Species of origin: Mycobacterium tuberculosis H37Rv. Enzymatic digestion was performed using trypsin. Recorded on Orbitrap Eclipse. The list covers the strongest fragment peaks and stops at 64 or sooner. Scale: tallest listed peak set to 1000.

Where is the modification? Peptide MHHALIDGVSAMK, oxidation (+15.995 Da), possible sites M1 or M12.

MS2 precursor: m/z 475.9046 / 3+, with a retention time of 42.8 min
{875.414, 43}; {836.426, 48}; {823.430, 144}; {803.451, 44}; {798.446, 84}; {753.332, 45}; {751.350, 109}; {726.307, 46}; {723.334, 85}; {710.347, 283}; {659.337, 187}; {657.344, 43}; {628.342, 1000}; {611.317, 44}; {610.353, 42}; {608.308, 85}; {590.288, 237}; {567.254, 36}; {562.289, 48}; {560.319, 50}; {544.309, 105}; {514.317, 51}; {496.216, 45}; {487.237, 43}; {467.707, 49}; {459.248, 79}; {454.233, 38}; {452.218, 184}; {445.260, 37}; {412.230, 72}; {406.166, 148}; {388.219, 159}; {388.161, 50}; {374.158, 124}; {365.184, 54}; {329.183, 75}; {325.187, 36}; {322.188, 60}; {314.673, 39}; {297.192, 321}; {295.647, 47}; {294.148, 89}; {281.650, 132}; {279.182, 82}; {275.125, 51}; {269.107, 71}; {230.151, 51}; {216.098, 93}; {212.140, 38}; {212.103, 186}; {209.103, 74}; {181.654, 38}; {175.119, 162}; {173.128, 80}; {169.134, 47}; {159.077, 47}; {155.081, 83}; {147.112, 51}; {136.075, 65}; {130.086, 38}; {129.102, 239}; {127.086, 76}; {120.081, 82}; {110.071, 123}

Result: site M12, MHHALIDGVSAM(ox)K. Looking at b3 at 406.166, y4 at 452.218 and b5 at 590.288, the match is with M12, not with M1.

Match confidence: 99%
Identified fragments: 129.102 = y1-H2O, 590.288 = b5, 659.337 = y7-CH4SO, 452.218 = y4, 388.219 = y4-CH4SO, 406.166 = b3, 110.071 = H immonium, 544.309 = y6-CH4SO, 294.148 = y2, 608.308 = y6, 723.334 = y7, 459.248 = internal-HHAL, 269.107 = b2, 322.188 = internal-HAL, 365.184 = y3, 147.112 = y1, 230.151 = y2-CH4SO, 562.289 = a5, 836.426 = y8, 295.647 = b5²⁺, 875.414 = b8, 130.086 = y1-NH3
Apparently also in the isolation window: GPGIPVQER (2+, m/z 476.76): 155.081 = b2, 175.119 = y1, 212.103 = b3, 325.187 = b4, 628.342 = y5, 798.446 = y7